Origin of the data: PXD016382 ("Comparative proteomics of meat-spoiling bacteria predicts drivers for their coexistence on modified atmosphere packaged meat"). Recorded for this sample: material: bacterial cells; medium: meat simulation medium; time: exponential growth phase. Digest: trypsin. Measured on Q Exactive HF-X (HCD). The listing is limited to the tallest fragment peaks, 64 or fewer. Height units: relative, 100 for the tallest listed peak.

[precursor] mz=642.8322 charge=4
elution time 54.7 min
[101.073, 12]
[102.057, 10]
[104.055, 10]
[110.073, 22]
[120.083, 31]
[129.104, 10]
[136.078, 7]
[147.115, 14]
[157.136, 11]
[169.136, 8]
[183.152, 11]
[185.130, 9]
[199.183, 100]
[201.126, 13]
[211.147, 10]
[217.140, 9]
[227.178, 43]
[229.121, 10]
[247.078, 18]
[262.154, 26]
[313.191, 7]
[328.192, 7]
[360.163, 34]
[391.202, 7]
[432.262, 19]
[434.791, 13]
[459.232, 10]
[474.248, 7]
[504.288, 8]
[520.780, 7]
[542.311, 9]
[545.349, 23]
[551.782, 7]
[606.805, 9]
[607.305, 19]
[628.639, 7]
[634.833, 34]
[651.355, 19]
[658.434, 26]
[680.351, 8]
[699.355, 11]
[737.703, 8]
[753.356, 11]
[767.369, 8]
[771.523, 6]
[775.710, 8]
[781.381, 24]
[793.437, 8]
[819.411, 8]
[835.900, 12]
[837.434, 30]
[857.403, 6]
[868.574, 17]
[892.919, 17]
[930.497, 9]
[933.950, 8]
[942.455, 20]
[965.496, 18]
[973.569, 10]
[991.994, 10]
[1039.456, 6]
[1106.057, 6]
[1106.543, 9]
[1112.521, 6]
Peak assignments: {"immonium Q": 101.07, "immonium E": 102.06, "immonium M": 104.06, "immonium H": 110.07, "immonium F": 120.08, "a2": 199.18, "int(DL-CO)": 201.13, "b2": 227.18, "int(DL)": 229.12, "int(MD)": 247.08, "y2": 262.15, "int(VVN)": 313.19, "int(DLV)": 328.19, "int(LMD)": 360.16, "y3": 391.20, "int(MDLV)": 459.23, "y7-H2O 2+": 474.25, "y4": 504.29, "y8 2+": 551.78, "y9-H2O 2+": 606.81, "y9-NH3 2+": 607.31, "y15 3+": 628.64, "y5": 651.36, "y17 3+": 699.36, "y18 3+": 737.70, "y12 2+": 767.37, "y19 3+": 781.38, "y13 2+": 835.90, "y6": 837.43, "y14 2+": 892.92, "y15-NH3 2+": 933.95, "y15 2+": 942.46, "y7": 965.50, "y16 2+": 991.99, "y18 2+": 1106.06}
Match: ILMDLVVNHTSDQHQWFIESR
Certainty: high, 99%
Competing matches: none close
Modified residues: none
Chemical formula: C114H174N32O34S
Precursor mass error: +15.8 ppm
Share of listed intensity explained: 65%
Cleavages seen: 15 of 20
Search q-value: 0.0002
Precursor neutral mass: 2567.300 Da
Another precursor seems to contribute: QKYGFSSEEPIILSLGR (3+), giving y4 432.26, y5 545.35, y6 658.43, y7 771.52, y8 868.57